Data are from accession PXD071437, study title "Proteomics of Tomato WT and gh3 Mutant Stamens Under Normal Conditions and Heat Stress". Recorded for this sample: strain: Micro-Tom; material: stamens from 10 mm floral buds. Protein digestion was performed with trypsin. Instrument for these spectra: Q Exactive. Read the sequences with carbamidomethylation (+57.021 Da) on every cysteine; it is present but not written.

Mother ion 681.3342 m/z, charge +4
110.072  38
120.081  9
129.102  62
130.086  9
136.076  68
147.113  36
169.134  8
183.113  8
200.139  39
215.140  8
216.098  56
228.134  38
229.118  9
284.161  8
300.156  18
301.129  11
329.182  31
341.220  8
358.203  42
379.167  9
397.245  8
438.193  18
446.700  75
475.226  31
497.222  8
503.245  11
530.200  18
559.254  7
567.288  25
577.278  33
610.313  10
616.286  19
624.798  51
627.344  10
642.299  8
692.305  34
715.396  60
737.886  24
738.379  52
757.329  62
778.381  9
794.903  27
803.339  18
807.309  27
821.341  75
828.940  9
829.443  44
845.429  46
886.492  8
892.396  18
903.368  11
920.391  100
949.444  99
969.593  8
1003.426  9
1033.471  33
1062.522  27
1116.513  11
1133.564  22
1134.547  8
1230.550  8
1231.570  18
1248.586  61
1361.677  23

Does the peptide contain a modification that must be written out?
No, there is none to report.

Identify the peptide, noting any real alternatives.
INYHNDYLTNLLDAIKEDGCNVK (confidence 99%)

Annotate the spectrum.
imm H 110.072
y1-H2O 129.102
y1-NH3 130.086
imm Y 136.076
y1 147.113
a2 200.139
internal LT 215.140
internal TN 216.098
b2 228.134
internal LD 229.118
internal LDA 300.156
internal YH 301.129
internal LTN 329.182
internal NLL 341.220
b6^2 379.167
y8^2 475.226
internal YHND 530.200
b9-NH3^2 559.254
y10^2 567.288
y5 577.278
y11-NH3^2 616.286
b5 642.299
y6 692.305
y13^2 737.886
b6 757.329
y14^2 794.903
y7-H2O 803.339
y7 821.341
y15^2 845.429
a7 892.396
b7-NH3 903.368
b7 920.391
y8 949.444
b8 1033.471
y9 1062.522
b9-H2O 1116.513
y10 1133.564
b10-H2O 1230.550
y11-NH3 1231.570
y12 1361.677

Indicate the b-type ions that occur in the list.
b2, b5, b6, b7 and b8.

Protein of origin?
Beta-glucosidase (LOC101256510, A0A3Q7EAX7), residues 435 to 457.

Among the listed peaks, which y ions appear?
y1, y5, y6, y7, y8, y9, y10, y12, y13, y14 and y15.